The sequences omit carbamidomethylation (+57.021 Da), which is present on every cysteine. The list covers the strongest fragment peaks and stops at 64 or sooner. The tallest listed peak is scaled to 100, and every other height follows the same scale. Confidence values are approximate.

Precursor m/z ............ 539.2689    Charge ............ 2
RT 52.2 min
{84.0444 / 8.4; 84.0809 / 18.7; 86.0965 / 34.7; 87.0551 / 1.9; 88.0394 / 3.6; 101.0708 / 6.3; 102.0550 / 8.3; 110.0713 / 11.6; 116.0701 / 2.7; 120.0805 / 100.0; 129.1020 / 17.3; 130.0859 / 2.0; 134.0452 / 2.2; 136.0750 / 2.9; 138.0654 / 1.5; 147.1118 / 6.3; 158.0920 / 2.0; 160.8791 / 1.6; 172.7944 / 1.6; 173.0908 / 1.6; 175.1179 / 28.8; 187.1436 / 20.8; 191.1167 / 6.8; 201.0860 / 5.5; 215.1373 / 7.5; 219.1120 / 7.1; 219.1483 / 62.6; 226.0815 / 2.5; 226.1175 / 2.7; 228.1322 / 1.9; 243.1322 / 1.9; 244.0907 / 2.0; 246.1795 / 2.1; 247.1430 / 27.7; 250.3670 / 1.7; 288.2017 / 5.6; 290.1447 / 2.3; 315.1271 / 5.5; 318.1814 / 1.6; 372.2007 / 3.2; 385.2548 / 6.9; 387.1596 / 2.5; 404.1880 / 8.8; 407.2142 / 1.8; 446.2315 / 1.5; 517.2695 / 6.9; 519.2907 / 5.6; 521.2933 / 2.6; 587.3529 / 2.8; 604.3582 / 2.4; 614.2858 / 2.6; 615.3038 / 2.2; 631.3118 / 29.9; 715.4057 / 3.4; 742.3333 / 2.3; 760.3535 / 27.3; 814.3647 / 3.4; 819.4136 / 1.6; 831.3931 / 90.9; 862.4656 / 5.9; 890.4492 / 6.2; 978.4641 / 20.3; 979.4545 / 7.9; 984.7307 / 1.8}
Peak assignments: 175.1179 -> y1, 290.1447 -> y2, 404.1880 -> y3, 517.2695 -> y4, 631.3118 -> y5, 760.3535 -> y6, 831.3931 -> y7, 978.4641 -> y8, 247.1430 -> b2, 318.1814 -> b3, 158.0920 -> y1-NH3, 387.1596 -> y3-NH3, 614.2858 -> y5-NH3, 814.3647 -> y7-NH3, 219.1483 -> a2, 173.0908 -> int(AE-CO), 191.1167 -> int(FA-CO), 201.0860 -> int(AE), 219.1120 -> int(FA), 226.0815 -> int(EN-H2O), 228.1322 -> int(NL), 244.0907 -> int(EN), 315.1271 -> int(AEN), 84.0444 -> imm. E-H2O, 86.0965 -> imm. L/I, 87.0551 -> imm. N, 88.0394 -> imm. D, 102.0550 -> imm. E, 120.0805 -> imm. F
ID: VFAENLNDR
Certainty: confident
Other possibilities: none found
Modified residues: none | Calculated mass: 1076.5251 Da | Precursor error: -1.7 ppm | Share of listed intensity explained: 74% | Bond coverage: 8 of 8 | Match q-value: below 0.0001 | Source protein: TMED7 (MEDL_52499, A0A8S3UD45) | Residues: 130-138 | Species: Mytilus edulis | Stretches of unproven order: none

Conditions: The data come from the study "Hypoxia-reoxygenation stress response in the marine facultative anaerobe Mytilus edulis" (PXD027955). The sample was prepared from Mytilus edulis. Conditions of this sample: material: digestive gland mitochondria; extract: phosphoprotein enrichment; treatment: hypoxia-reoxygenation (10 min anoxia, 15 min reoxygenation). Enzyme used for proteolysis: trypsin. Mass spectrometer: Q Exactive.